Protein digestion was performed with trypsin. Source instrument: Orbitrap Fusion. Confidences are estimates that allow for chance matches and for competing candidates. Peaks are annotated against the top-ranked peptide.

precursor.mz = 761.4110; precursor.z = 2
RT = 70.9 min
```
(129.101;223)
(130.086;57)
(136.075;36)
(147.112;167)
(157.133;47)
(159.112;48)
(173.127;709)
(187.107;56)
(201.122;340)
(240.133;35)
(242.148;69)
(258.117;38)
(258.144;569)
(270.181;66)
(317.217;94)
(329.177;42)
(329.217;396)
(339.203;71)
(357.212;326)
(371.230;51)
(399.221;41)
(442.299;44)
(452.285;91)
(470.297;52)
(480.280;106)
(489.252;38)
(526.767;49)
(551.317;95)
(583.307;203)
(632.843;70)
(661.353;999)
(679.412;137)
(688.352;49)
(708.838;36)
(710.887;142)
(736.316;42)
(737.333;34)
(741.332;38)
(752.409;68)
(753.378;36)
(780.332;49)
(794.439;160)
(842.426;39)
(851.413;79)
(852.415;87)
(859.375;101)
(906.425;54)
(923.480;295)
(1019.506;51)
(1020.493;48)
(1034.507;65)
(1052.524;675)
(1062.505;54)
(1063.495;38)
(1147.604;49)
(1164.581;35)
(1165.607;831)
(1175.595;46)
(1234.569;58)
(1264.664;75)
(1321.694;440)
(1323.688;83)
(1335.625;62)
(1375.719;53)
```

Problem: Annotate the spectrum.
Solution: 147.11: y1 +K; 317.22: y3 +GI; 480.28: y4 +Y; 551.32: y5 +A; 679.41: y6 +K; 794.44: y7 +D; 923.48: y8 +E; 1052.52: y9 +E; 526.77: y9++; 1165.61: y10 +I; 583.31: y10++; 1264.66: y11 +V; 632.84: y11++; 1321.69: y12 +G; 661.35: y12++; 710.89: y13++ +V; 201.12: b2 +TV; 258.14: b3 +G; 357.21: b4 +V; 470.30: b5 +I; 1375.72: b13; 688.35: b13++; 129.10: y1-H2O; 130.09: y1-NH3; 1034.51: y9-H2O; 1147.60: y10-H2O; 240.13: b3-H2O; 339.20: b4-H2O; 452.29: b5-H2O; 173.13: a2; 329.22: a4; 442.30: a5; 752.41: p-H2O++; 270.18: internal GVI; 399.22: internal GVIE; 136.08: immonium Y

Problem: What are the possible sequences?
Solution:
1. TVGVIEEDKAYGIK (99%)